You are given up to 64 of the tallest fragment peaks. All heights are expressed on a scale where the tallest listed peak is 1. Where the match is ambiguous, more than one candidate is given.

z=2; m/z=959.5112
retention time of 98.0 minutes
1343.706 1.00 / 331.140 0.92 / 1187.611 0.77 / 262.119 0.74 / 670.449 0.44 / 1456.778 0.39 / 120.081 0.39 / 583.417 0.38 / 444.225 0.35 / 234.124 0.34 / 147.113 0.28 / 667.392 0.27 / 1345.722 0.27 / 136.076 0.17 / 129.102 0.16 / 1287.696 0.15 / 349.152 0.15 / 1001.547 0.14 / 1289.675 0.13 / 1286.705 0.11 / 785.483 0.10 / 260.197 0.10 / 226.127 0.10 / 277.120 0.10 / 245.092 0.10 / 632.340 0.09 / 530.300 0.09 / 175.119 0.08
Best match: NFSLLGVGETDDSPLLLK
ID confidence: confident
Calculated mass: 1917.0095 Da | Error: -0.9 ppm | Bonds covered: 12 of 17 | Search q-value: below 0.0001 | Organism: Solanum lycopersicum | Neutral mass: 1917.008 Da | Stretches of unproven order: N1-F2, G8-E9, T10-D11, P14-L16
Identified fragments:
  1343.706 y13
  331.140 b3-18
  1187.611 y11
  262.119 b2
  670.449 y6
  1456.778 y14
  120.081 imm. F
  583.417 y5
  444.225 b4-18
  234.124 a2
  147.113 y1
  129.102 y1-18
  349.152 b3
  1001.547 y9
  785.483 y7
  260.197 y2
  245.092 b2-17
  632.340 b6

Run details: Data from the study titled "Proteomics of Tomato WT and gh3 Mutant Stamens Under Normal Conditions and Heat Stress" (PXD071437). Material from Solanum lycopersicum was analysed. Sample details: strain: Micro-Tom; material: stamens from 10 mm floral buds. Protease used: trypsin. MS/MS acquired on Q Exactive.